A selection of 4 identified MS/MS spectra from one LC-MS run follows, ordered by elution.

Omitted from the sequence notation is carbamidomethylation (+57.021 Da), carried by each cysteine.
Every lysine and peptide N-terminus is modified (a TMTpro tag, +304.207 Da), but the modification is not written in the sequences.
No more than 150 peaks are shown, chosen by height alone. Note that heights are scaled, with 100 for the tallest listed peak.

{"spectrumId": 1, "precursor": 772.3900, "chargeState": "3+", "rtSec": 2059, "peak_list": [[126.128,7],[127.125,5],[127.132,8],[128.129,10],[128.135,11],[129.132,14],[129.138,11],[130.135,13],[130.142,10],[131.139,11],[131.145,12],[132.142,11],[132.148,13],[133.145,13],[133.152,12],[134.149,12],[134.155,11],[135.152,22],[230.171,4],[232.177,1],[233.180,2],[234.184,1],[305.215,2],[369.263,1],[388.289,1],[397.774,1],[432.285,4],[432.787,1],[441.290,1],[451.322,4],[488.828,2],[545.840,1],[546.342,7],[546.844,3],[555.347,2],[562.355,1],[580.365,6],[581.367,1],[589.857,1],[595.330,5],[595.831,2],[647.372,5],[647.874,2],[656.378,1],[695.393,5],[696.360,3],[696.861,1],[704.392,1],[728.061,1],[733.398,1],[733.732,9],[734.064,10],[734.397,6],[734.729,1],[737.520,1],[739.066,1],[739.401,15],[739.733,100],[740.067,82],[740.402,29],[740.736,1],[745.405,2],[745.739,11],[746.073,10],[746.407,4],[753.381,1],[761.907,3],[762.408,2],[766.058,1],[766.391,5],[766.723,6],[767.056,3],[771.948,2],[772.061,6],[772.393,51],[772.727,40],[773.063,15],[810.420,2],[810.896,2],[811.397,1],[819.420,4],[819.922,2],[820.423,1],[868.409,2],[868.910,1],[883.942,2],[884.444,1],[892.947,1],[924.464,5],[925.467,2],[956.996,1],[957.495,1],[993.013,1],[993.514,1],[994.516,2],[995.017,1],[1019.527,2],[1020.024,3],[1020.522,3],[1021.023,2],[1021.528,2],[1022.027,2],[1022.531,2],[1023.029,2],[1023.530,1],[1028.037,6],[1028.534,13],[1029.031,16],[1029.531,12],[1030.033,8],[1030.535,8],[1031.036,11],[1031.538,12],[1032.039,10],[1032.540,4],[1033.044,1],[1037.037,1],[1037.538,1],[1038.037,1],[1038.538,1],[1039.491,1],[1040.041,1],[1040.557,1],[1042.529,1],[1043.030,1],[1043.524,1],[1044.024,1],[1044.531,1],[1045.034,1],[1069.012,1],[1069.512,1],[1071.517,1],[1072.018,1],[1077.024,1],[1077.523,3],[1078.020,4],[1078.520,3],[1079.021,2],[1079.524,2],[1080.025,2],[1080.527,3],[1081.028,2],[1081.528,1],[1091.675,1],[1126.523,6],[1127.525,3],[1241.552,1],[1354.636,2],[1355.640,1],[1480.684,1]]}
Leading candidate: KGS(+79.97)LDSDNDDEK
Est. probability: 0.98
Peak assignments: 126.128 reporter ion, 127.125 reporter ion, 127.132 reporter ion, 128.129 reporter ion, 128.135 reporter ion, 129.132 reporter ion, 129.138 reporter ion, 130.135 reporter ion, 130.142 reporter ion, 131.139 reporter ion, 131.145 reporter ion, 132.142 reporter ion, 132.148 reporter ion, 133.145 reporter ion, 133.152 reporter ion, 134.149 reporter ion, 134.155 reporter ion, 135.152 reporter ion, 305.215 tag ion, 369.263 b1^2, 397.774 b2^2, 432.285 b3-98^2, 432.787 b3-98^2 iso1, 451.322 y1, 488.828 b4-98^2, 546.342 b5-98^2, 546.844 b5-98^2 iso1, 562.355 y2-18, 580.365 y2, 581.367 y2 iso1, 589.857 b6-98^2, 595.330 b5^2, 595.831 b5^2 iso1, 647.372 b7-98^2, 647.874 b7-98^2 iso1, 695.393 y3, 696.360 b7^2, 696.861 b7^2 iso1, 704.392 b8-98^2, 737.520 b1, 739.733 p-98^3, 740.067 p-98^3 iso1, 740.402 p-98^3 iso2, 740.736 p-98^3 iso3, 753.381 b8^2, 761.907 b9-98^2, 762.408 b9-98^2 iso1, 766.391 p-18^3, 766.723 p-18^3 iso1, 767.056 p-18^3 iso2, 772.393 p^3, 772.727 p^3 iso1, 773.063 p^3 iso2, 810.420 y4, 810.896 b9^2, 811.397 b9^2 iso1, 819.420 b10-98^2, 819.922 b10-98^2 iso1, 820.423 b10-98^2 iso2, 868.409 b10^2, 868.910 b10^2 iso1, 883.942 b11-98^2, 884.444 b11-98^2 iso1, 924.464 y5, 925.467 y5 iso1, 1039.491 y6, 1091.675 b5-98, 1126.523 y7, 1127.525 y7 iso1, 1241.552 y8, 1354.636 y9, 1355.640 y9 iso1, 1480.684 y11-98

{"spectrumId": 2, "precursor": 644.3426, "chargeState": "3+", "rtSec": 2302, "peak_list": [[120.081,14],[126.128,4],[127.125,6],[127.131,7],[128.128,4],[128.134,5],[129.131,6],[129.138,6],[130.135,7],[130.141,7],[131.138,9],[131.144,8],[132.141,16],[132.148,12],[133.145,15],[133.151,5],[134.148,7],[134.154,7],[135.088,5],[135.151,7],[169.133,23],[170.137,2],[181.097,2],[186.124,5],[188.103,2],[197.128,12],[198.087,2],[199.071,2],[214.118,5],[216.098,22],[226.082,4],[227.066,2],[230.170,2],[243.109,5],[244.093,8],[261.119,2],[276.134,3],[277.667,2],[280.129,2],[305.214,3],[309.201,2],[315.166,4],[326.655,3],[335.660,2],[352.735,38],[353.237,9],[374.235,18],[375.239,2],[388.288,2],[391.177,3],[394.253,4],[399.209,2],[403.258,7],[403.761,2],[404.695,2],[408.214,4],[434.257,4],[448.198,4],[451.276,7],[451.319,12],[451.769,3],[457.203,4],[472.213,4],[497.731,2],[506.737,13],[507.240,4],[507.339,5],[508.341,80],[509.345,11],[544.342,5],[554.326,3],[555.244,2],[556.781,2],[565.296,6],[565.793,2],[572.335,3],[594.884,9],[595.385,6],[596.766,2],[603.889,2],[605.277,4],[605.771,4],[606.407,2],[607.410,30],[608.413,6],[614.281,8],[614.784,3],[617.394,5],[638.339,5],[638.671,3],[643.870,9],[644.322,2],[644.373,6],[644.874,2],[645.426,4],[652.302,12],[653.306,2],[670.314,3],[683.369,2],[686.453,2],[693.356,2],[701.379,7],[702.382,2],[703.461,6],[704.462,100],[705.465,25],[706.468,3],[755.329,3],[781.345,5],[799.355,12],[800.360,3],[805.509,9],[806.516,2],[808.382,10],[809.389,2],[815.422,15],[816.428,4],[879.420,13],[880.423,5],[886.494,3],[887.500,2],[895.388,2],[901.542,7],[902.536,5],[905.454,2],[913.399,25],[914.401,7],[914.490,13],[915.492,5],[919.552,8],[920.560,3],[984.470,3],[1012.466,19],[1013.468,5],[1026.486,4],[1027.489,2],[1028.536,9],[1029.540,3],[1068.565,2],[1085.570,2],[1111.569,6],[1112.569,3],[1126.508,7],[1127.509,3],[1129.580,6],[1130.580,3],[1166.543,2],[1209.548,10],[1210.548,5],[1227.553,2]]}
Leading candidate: S(+79.97)PTENVNTPVGK
Est. probability: 0.99
Peak assignments: 126.128 reporter ion, 127.125 reporter ion, 127.131 reporter ion, 128.128 reporter ion, 128.134 reporter ion, 129.131 reporter ion, 129.138 reporter ion, 130.135 reporter ion, 130.141 reporter ion, 131.138 reporter ion, 131.144 reporter ion, 132.141 reporter ion, 132.148 reporter ion, 133.145 reporter ion, 133.151 reporter ion, 134.148 reporter ion, 134.154 reporter ion, 135.151 reporter ion, 169.133 int(PV-28), 170.137 int(PV-28) iso1, 186.124 int(NV-28), 188.103 int(NT-28), 197.128 int(PV), 198.087 int(NT-18), 214.118 int(NV), 216.098 int(NT), 226.082 int(EN-18), 244.093 int(EN), 305.214 tag ion, 315.166 int(VNT), 352.735 y4^2, 353.237 y4^2 iso1, 394.253 y5-18^2, 403.258 y5^2, 403.761 y5^2 iso1, 451.276 y6-18^2, 451.319 y1, 451.769 y6-17^2, 457.203 int(ENVN), 472.213 b1, 508.341 y2, 509.345 y2 iso1, 572.335 b3-98, 607.410 y3, 608.413 y3 iso1, 638.339 p-18^3, 638.671 p-18^3 iso1, 652.302 b3-18, 653.306 b3-18 iso1, 670.314 b3, 686.453 y4-18, 701.379 b4-98, 702.382 b4-98 iso1, 704.462 y4, 705.465 y4 iso1, 706.468 y4 iso2, 781.345 b4-18, 799.355 b4, 800.360 b4 iso1, 805.509 y5, 806.516 y5 iso1, 815.422 b5-98, 816.428 b5-98 iso1, 895.388 b5-18, 901.542 y6-18, 913.399 b5, 914.401 b5 iso1, 914.490 b6-98, 915.492 b6-98 iso1, 919.552 y6, 920.560 y6 iso1, 984.470 a6, 1012.466 b6, 1013.468 b6 iso1, 1028.536 b7-98, 1029.540 b7-98 iso1, 1126.508 b7, 1127.509 b7 iso1, 1129.580 b8-98, 1130.580 b8-98 iso1, 1209.548 b8-18, 1210.548 b8-18 iso1, 1227.553 b8

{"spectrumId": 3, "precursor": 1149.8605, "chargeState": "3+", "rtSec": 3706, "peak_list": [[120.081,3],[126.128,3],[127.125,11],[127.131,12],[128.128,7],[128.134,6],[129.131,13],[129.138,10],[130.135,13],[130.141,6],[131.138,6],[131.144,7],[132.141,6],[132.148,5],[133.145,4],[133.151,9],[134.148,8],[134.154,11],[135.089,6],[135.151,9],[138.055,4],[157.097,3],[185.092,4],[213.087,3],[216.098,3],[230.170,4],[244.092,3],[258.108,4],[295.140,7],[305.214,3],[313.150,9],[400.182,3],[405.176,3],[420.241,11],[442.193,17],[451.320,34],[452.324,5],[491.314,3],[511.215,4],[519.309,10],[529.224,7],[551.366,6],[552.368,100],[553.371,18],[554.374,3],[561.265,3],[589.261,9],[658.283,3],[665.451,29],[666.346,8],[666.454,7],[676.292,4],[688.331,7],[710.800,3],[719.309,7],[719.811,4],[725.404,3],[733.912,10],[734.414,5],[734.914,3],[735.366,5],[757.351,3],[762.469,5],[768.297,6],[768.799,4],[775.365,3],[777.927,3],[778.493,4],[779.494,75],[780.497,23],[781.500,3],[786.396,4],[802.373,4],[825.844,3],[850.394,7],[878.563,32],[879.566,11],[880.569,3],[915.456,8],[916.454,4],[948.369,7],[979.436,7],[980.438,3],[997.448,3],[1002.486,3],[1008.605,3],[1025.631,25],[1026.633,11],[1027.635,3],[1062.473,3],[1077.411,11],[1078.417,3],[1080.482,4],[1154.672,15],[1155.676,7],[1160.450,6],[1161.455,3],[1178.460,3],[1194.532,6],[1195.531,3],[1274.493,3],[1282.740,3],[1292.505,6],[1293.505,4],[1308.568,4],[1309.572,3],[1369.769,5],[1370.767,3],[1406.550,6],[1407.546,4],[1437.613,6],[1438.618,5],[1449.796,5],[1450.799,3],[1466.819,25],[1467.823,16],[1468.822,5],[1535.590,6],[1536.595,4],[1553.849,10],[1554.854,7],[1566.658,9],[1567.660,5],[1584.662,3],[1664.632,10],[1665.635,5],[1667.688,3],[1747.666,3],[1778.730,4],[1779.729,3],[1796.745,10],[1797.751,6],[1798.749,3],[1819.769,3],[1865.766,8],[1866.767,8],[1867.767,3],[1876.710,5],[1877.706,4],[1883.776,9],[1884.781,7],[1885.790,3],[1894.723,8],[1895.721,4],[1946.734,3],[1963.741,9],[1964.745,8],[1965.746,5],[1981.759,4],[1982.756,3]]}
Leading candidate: DVM(+15.99)S(+79.97)DETNNEETESPSQEFVNITK
Est. probability: 0.99
Peak assignments: 120.081 imm(F), 126.128 reporter ion, 127.125 reporter ion, 127.131 reporter ion, 128.128 reporter ion, 128.134 reporter ion, 129.131 reporter ion, 129.138 reporter ion, 130.135 reporter ion, 130.141 reporter ion, 131.138 reporter ion, 131.144 reporter ion, 132.141 reporter ion, 132.148 reporter ion, 133.145 reporter ion, 133.151 reporter ion, 134.148 reporter ion, 134.154 reporter ion, 135.151 reporter ion, 157.097 int(SP-28), 185.092 int(SP), 216.098 int(TN), 244.092 int(NE), 258.108 int(QE), 295.140 int(PSQ-18), 305.214 tag ion, 313.150 int(PSQ), 400.182 int(SPSQ), 405.176 int(QEF), 420.241 b1, 442.193 int(PSQE), 451.320 y1, 452.324 y1 iso1, 491.314 a2, 519.309 b2, 552.368 y2, 553.371 y2 iso1, 554.374 y2 iso2, 589.261 int(PSQEF), 665.451 y3, 666.346 b3, 666.454 y3 iso1, 688.331 int(PSQEFV), 725.404 y10-17^2, 733.912 y10^2, 734.414 y10^2 iso1, 734.914 y10^2 iso2, 735.366 b4-98, 762.469 y4-17, 779.494 y4, 780.497 y4 iso1, 781.500 y4 iso2, 850.394 b5-98, 878.563 y5, 879.566 y5 iso1, 880.569 y5 iso2, 948.369 b5, 979.436 b6-98, 980.438 b6-98 iso1, 1008.605 y6-17, 1025.631 y6, 1026.633 y6 iso1, 1027.635 y6 iso2, 1077.411 b6, 1078.417 b6 iso1, 1080.482 b7-98, 1154.672 y7, 1155.676 y7 iso1, 1160.450 b7-18, 1161.455 b7-18 iso1, 1178.460 b7, 1194.532 b8-98, 1195.531 b8-98 iso1, 1274.493 b8-18, 1282.740 y8, 1292.505 b8, 1293.505 b8 iso1, 1308.568 b9-98, 1309.572 b9-98 iso1, 1369.769 y9, 1370.767 y9 iso1, 1406.550 b9, 1407.546 b9 iso1, 1437.613 b10-98, 1438.618 b10-98 iso1, 1449.796 y10-17, 1450.799 y10-17 iso1, 1466.819 y10, 1467.823 y10 iso1, 1468.822 y10 iso2, 1535.590 b10, 1536.595 b10 iso1, 1553.849 y11, 1554.854 y11 iso1, 1566.658 b11-98, 1567.660 b11-98 iso1, 1664.632 b11, 1665.635 b11 iso1, 1667.688 b12-98, 1747.666 b12-18, 1796.745 b13-98, 1797.751 b13-98 iso1, 1798.749 b13-98 iso2, 1876.710 b13-18, 1877.706 b13-18 iso1, 1883.776 b14-98, 1884.781 b14-98 iso1, 1885.790 b14-98 iso2, 1894.723 b13, 1895.721 b13 iso1, 1963.741 b14-18, 1964.745 b14-18 iso1, 1965.746 b14-18 iso2, 1981.759 b14, 1982.756 b14 iso1

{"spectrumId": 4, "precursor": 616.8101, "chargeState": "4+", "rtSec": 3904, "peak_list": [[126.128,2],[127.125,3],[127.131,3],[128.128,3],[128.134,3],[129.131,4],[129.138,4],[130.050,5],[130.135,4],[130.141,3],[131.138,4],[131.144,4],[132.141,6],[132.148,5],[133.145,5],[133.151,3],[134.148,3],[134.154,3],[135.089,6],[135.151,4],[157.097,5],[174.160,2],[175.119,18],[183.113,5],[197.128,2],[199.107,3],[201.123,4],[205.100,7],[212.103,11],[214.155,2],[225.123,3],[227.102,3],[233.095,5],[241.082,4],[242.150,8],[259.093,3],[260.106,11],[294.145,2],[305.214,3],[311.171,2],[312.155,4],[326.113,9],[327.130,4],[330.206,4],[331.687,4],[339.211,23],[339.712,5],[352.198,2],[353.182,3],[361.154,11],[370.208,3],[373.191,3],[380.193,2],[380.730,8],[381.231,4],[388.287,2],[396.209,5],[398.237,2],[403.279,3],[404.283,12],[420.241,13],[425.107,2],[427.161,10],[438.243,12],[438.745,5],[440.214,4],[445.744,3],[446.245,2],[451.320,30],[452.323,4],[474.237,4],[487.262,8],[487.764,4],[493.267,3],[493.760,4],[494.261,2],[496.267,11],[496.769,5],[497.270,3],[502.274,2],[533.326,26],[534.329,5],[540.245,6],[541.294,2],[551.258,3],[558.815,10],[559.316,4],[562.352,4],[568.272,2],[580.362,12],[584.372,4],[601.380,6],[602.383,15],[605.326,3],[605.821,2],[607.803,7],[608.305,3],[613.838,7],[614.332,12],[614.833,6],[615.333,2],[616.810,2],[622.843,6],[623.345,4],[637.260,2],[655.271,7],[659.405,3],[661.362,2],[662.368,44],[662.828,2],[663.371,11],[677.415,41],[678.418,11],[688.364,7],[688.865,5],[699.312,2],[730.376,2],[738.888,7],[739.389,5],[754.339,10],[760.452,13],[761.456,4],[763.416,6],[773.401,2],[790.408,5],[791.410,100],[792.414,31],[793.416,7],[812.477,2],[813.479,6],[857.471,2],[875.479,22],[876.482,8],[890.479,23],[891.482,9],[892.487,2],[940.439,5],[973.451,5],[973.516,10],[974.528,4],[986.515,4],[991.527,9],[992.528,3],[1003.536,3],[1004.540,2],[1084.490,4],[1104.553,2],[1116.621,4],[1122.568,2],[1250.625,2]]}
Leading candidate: DLEEVTMQLQDT(+79.97)PEK
Est. probability: 0.99
Peak assignments: 126.128 reporter ion, 127.125 reporter ion, 127.131 reporter ion, 128.128 reporter ion, 128.134 reporter ion, 129.131 reporter ion, 129.138 reporter ion, 130.135 reporter ion, 130.141 reporter ion, 131.138 reporter ion, 131.144 reporter ion, 132.141 reporter ion, 132.148 reporter ion, 133.145 reporter ion, 133.151 reporter ion, 134.148 reporter ion, 134.154 reporter ion, 135.151 reporter ion, 183.113 int(VT-18), 199.107 int(PE-28), 201.123 int(VT), 205.100 int(TM-28), 214.155 int(QL-28), 227.102 int(PE), 233.095 int(TM), 241.082 int(EE-18), 242.150 int(QL), 259.093 int(EE), 260.106 int(MQ), 305.214 tag ion, 330.206 y3-18^2, 339.211 y3^2, 339.712 y3^2 iso1, 361.154 int(TMQ), 370.208 int(QLQ), 373.191 int(MQL), 380.730 y4-98^2, 381.231 y4-98^2 iso1, 420.241 b1, 425.107 int(QDT(+79.97)), 438.243 y5-98^2, 438.745 y5-98^2 iso1, 451.320 y1, 452.323 y1 iso1, 474.237 int(TMQL), 502.274 y6-98^2, 533.326 b2, 534.329 b2 iso1, 551.258 y6^2, 558.815 y7-98^2, 559.316 y7-98^2 iso1, 562.352 y2-18, 580.362 y2, 607.803 y7^2, 608.305 y7^2 iso1, 616.810 p^4, 622.843 y8-98^2, 623.345 y8-98^2 iso1, 659.405 y3-18, 662.368 b3, 662.828 y8-18^2, 663.371 b3 iso1, 677.415 y3, 678.418 y3 iso1, 688.364 y9-98^2, 688.865 y9-98^2 iso1, 738.888 y10-98^2, 739.389 y10-98^2 iso1, 760.452 y4-98, 761.456 y4-98 iso1, 763.416 a4, 773.401 b4-18, 791.410 b4, 792.414 b4 iso1, 793.416 b4 iso2, 875.479 y5-98, 876.482 y5-98 iso1, 890.479 b5, 891.482 b5 iso1, 892.487 b5 iso2, 973.451 y5, 973.516 b6-18, 974.528 b6-18 iso1, 991.527 b6, 992.528 b6 iso1, 1003.536 y6-98, 1004.540 y6-98 iso1, 1084.490 y6-17, 1104.553 b7-18, 1116.621 y7-98, 1122.568 b7, 1250.625 b8

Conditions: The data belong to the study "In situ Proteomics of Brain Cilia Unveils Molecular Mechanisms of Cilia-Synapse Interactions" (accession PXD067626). Source species: Mus musculus. Recorded for this sample: extract: streptavidin-enriched biotinylated proteins. The digesting enzyme was trypsin. How were the ions fragmented? By HCD.